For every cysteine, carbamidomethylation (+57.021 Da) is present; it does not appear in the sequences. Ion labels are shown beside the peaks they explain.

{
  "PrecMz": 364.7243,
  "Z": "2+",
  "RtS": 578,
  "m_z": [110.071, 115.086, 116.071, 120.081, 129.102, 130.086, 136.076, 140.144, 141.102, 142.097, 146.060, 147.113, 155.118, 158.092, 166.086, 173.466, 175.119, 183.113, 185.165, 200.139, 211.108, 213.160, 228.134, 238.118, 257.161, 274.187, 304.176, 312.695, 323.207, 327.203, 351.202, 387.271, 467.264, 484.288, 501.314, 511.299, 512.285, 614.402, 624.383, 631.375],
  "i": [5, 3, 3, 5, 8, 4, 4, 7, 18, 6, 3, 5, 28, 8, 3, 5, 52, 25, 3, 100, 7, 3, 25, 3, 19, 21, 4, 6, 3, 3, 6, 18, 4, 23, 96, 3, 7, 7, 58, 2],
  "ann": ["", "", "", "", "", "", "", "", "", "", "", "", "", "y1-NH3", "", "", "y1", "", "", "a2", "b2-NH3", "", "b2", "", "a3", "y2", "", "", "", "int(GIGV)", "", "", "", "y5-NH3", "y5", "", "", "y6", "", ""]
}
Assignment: NIGIGVR (0.75) or NIGGIVR (0.10) or anything else (0.15)
Precursor neutral mass: 727.434 Da

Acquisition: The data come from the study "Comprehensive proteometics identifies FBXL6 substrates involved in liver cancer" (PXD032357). Source species: Mus musculus. The sample: material: liver tissue; health: normal tissue. The peptides result from digestion with trypsin. Fragmentation: HCD; instrument: Orbitrap Fusion.